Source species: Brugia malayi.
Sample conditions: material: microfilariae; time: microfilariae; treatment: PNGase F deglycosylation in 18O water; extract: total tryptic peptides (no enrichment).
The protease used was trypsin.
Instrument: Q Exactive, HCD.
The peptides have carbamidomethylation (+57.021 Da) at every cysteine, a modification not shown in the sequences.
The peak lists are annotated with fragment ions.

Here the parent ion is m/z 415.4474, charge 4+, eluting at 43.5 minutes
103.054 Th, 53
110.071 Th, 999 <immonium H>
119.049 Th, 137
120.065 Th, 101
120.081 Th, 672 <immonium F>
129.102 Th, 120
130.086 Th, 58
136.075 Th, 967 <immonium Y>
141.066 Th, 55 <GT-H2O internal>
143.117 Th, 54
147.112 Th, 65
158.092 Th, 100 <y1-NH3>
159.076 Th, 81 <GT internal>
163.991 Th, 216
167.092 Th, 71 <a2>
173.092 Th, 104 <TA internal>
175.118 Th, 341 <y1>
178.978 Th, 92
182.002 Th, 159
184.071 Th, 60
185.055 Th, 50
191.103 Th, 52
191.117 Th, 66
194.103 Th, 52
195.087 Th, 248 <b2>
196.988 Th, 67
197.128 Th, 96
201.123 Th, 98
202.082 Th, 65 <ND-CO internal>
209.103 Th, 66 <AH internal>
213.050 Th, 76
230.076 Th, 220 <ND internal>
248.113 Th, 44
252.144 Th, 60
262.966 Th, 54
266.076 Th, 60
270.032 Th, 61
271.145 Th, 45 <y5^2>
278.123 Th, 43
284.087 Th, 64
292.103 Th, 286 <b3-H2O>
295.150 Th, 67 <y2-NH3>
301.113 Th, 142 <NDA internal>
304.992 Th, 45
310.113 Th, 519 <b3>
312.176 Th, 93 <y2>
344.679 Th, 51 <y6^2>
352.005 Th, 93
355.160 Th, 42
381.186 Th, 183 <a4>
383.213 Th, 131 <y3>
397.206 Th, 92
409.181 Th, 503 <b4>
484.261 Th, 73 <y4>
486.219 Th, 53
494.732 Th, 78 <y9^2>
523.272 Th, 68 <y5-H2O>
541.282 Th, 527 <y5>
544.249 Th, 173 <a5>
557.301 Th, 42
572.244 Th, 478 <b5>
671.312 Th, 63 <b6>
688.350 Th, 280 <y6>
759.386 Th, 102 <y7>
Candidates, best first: {"HGDVYVNDAFGTAHR": "high, 99%"}
Mods: none; Molecular formula: C72H103N23O23; Theoretical neutral mass: 1657.7597 Da; Mass error: +0.5 ppm; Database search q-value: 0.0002; Protein match: Phosphoglycerate kinase (bma-pgk-1, A0A0H5S3P5); Stretches of unproven order: H1-G2, N7-D8